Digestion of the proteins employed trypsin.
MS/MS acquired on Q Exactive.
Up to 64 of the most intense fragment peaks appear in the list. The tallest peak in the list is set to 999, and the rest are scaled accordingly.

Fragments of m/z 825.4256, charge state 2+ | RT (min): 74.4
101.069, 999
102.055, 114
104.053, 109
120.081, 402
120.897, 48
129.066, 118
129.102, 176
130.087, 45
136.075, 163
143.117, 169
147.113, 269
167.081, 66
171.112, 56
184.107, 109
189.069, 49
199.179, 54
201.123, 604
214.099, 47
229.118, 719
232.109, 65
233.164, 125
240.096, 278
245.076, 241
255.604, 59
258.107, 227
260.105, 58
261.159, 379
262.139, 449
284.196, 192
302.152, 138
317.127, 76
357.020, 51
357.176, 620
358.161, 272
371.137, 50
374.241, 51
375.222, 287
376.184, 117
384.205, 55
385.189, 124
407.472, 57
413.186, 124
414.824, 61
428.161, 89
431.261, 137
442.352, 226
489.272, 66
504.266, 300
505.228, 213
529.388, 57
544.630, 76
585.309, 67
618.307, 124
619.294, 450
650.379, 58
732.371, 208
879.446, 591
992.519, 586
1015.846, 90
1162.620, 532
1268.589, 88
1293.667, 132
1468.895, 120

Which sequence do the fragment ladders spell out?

Neutral precursor mass: 1648.837 Da, from m/z 825.4256 at charge 2+.

y ladder from the C-terminus, baseline water + proton = 19.018:
y1 147.113: +128.095 = K
y2 262.139: +115.026 = D
y3 375.222: +113.083 = L/I
y4 504.266: +129.044 = E
y5 619.294: +115.028 = D
y6 732.371: +113.077 = L/I
y7 879.446: +147.075 = F
y8 992.519: +113.073 = L/I
y10 1162.620: +170.101 = tentatively A + V, or G + L/I, order unknown
y11 1293.667: +131.047 = M
Step from the last y ion to MH+: 356.18 = an unresolved gap

b ions: N-terminus first, starting mass one proton (1.007):
b2 229.118: +228.111 = tentatively D + L/I, or E + V, or M + P, order unknown
b3 357.176: +128.058 = Q

That gives [228.111 Da]QM[170.101 Da]LFLDELDK; these steps do not settle the rest. I and L are not distinguished.

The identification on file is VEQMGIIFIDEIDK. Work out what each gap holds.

The gap of 228.111 is VE, calculated 228.111.
The gap of 170.101 is GI, calculated 170.106.
Total: 1648.838 Da calculated, 1648.837 Da from the precursor.

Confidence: 99%
Fragment annotation: 102.055 (imm E), 104.053 (imm M), 120.081 (imm F), 129.102 (y1-H2O), 130.087 (y1-NH3), 143.117 (int GI-CO), 147.113 (y1), 171.112 (int GI), 189.069 (int MG), 201.123 (a2), 229.118 (b2), 232.109 (int QM-CO), 233.164 (int IF-CO), 240.096 (int EQ-H2O), 245.076 (int DE), 258.107 (int EQ), 260.105 (int QM), 261.159 (int IF), 262.139 (y2), 284.196 (int GII), 302.152 (int MGI), 317.127 (int QMG), 357.176 (b3), 358.161 (int IDE), 374.241 (int IIF), 375.222 (y3), 376.184 (int FID), 431.261 (int GIIF), 489.272 (int IFID), 504.266 (y4), 505.228 (int FIDE), 619.294 (y5), 732.371 (y6), 879.446 (y7), 992.519 (y8), 1162.620 (y10), 1293.667 (y11)